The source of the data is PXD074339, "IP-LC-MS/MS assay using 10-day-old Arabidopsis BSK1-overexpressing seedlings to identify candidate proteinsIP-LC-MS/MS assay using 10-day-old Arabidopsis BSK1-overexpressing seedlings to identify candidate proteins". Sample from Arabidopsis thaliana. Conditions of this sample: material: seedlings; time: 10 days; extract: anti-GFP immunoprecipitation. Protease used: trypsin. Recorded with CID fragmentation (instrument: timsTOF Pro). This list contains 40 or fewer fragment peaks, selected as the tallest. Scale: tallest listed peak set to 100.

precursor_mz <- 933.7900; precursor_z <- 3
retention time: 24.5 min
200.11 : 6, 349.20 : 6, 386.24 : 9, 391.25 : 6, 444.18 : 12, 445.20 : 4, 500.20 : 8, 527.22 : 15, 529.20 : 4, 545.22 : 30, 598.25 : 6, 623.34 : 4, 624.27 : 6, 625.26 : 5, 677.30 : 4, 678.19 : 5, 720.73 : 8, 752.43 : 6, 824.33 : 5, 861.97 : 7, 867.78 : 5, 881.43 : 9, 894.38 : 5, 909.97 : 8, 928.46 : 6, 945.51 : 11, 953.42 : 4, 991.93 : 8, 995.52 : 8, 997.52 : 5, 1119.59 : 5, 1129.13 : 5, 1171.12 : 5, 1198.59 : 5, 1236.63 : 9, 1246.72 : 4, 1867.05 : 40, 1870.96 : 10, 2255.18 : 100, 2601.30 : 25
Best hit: [Carbamidomethyl]-AAEDTPPATASSDSSSTTAAAAPAKVPAAK, less likely
Neutral mass: 2798.348 Da
Explained peaks: 386.24 = y4, 391.25 = y8++, 995.52 = y22++, 2255.18 = y25, 200.11 = b2, 444.18 = b4, 545.22 = b5, 1870.96 = y21-H2O, 1119.59 = y25-NH3++, 527.22 = b5-H2O, 624.27 = b6-H2O, 1198.59 = b26-H2O++